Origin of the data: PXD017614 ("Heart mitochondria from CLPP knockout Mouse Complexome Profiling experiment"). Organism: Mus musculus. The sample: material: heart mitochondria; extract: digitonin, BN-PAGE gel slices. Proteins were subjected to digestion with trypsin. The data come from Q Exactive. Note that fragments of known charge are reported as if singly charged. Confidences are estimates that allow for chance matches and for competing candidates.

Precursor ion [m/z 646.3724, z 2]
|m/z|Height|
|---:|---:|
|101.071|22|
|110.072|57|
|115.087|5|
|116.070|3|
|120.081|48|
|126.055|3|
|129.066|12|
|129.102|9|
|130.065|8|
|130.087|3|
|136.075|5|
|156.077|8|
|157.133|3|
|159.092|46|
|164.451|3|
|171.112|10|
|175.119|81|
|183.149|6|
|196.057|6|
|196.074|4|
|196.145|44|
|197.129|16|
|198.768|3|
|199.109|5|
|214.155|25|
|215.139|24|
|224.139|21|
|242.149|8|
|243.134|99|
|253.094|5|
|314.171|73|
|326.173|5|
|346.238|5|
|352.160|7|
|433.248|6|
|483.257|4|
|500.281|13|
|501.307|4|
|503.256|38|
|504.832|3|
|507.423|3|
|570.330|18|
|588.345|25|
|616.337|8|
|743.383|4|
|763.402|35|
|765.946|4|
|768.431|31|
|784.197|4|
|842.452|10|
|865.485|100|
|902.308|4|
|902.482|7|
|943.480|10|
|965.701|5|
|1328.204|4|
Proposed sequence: LEALPPTPGQLR (prob. 99%)
Monoisotopic mass: 1290.7296 Da | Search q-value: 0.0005 | Taxon: Mus musculus | Order not shown by the fragments: L1-E2, P6-T7, P8-L11
Assigned peaks: 101.071 [imm. Q], 171.112 [internal-PT-CO], 175.119 [y1], 199.109 [internal-PT], 214.155 [internal-QL-CO], 215.139 [a2], 242.149 [internal-QL], 243.134 [b2], 314.171 [b3], 433.248 [y8^2], 570.330 [y5], 768.431 [y7], 865.485 [y8]